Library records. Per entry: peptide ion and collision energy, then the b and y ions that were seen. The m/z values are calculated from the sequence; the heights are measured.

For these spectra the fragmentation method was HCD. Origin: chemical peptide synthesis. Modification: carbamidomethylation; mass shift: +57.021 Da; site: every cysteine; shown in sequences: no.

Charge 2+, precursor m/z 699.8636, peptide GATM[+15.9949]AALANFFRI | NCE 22
230.114 (0.09) [b3]
288.203 (0.37) [y2]
377.149 (0.17) [b4]
435.271 (0.31) [y3]
448.186 (0.39) [b5]
519.223 (0.50) [b6]
582.340 (0.28) [y4]
585.310 (0.28) [y10++]
632.307 (0.54) [b7]
634.316 (0.70) [b12++]
635.834 (0.65) [y11++]
671.353 (0.02) [y12++]
696.383 (0.70) [y5]
703.344 (0.33) [b8]
767.420 (1.00) [y6]
817.387 (0.08) [b9]
880.504 (0.76) [y7]
951.541 (0.59) [y8]
964.456 (0.09) [b10]
1022.578 (0.37) [y9]
1111.524 (0.07) [b11]
1169.614 (0.06) [y10]

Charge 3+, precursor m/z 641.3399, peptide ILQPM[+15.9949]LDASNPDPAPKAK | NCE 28
147.113 (0.01) [y1]
218.150 (0.02) [y2]
227.175 (0.22) [b2]
306.197 (0.16) [y6++]
355.234 (0.22) [b3]
412.237 (0.22) [y8++]
443.298 (0.19) [y4]
469.259 (0.02) [y9++]
512.775 (0.01) [y10++]
514.335 (0.02) [y5]
548.293 (0.02) [y11++]
599.322 (0.03) [b5]
605.807 (0.03) [y12++]
611.388 (0.78) [y6]
662.349 (0.02) [y13++]
712.406 (0.03) [b6]
726.414 (0.05) [y7]
735.867 (0.03) [y14++]
784.393 (1.00) [y15++]
823.467 (0.26) [y8]
827.433 (0.04) [b7]
848.422 (0.08) [y16++]
898.470 (0.05) [b8]
904.964 (0.03) [y17++]
937.510 (0.03) [y9]
985.502 (0.02) [b9]
1024.542 (0.03) [y10]
1095.579 (0.04) [y11]
1099.545 (0.05) [b10]
1210.606 (0.02) [y12]
1323.690 (0.04) [y13]

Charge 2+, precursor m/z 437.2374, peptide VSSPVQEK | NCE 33
147.113 (0.10) [y1]
187.108 (0.28) [b2]
276.155 (0.11) [y2]
300.671 (0.56) [y5++]
344.187 (0.07) [y6++]
371.193 (0.04) [b4]
404.214 (0.35) [y3]
503.282 (0.30) [y4]
598.320 (0.08) [b6]
600.335 (1.00) [y5]
687.367 (0.72) [y6]
774.399 (0.80) [y7]

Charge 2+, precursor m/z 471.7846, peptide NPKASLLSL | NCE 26
132.102 (0.33) [y1]
212.103 (0.02) [b2]
219.134 (1.00) [y2]
306.179 (0.02) [b6++]
332.218 (0.03) [y3]
340.198 (0.02) [b3]
362.721 (0.04) [b7++]
406.237 (0.11) [b8++]
411.235 (0.03) [b4]
414.763 (0.04) [y8++]
498.267 (0.04) [b5]
611.351 (0.32) [b6]
724.435 (0.59) [b7]
731.466 (0.02) [y7]
811.467 (0.21) [b8]
828.519 (0.01) [y8]

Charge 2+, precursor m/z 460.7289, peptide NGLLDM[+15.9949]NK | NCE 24
147.113 (0.01) [y1]
172.072 (0.33) [b2]
261.156 (0.03) [y2]
285.156 (0.49) [b3]
318.655 (0.07) [y5++]
375.197 (0.04) [y6++]
398.240 (0.03) [b4]
408.191 (0.08) [y3]
523.218 (0.44) [y4]
636.302 (1.00) [y5]
749.386 (0.15) [y6]
806.408 (0.11) [y7]

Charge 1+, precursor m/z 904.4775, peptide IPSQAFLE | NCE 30
211.144 (0.30) [b2]
261.145 (0.15) [y2]
408.213 (0.14) [y3]
426.235 (0.46) [b4]
497.272 (0.68) [b5]
607.309 (0.08) [y5]
644.340 (1.00) [b6]
757.424 (0.28) [b7]
791.393 (0.36) [y7]

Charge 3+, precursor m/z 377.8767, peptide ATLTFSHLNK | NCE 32
147.113 (0.31) [y1]
173.092 (0.58) [b2]
256.153 (0.13) [y4++]
261.156 (0.51) [y2]
299.669 (0.16) [y5++]
373.203 (0.28) [y6++]
374.240 (0.48) [y3]
423.727 (0.38) [y7++]
480.269 (0.04) [y8++]
511.299 (0.40) [y4]
598.331 (1.00) [y5]
745.399 (0.59) [y6]
846.447 (0.55) [y7]